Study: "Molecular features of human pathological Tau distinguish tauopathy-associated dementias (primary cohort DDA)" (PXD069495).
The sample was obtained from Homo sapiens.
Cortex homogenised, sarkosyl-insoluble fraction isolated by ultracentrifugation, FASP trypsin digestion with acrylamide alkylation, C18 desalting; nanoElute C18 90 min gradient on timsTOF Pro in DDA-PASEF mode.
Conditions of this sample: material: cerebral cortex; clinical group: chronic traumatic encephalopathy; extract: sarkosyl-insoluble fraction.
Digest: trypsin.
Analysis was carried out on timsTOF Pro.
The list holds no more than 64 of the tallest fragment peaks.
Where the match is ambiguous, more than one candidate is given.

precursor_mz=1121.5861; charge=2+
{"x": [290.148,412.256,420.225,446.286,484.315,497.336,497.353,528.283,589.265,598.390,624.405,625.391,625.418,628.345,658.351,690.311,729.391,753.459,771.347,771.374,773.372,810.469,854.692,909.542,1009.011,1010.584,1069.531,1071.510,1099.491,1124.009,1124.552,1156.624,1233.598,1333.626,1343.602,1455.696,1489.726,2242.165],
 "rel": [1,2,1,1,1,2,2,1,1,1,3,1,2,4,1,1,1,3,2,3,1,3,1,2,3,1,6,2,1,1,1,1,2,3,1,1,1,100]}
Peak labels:
ion	m/z
prec	2242.165
y9	1069.531
b8	810.469
b7	753.459
b6	624.405
y11	1333.626
b9	909.542
b4	412.256
y13	1489.726
b11-NH3	1156.624
b10	1010.584
y3	420.225
Likeliest peptide: ILQGLVEGVTYPAC[+71.0371]HGIWSK 0.90
Modified residues: propionamide on C14
Calculated monoisotopic mass: 2241.1616 Da
Mass error: -1.8 ppm
Intensity explained: 75%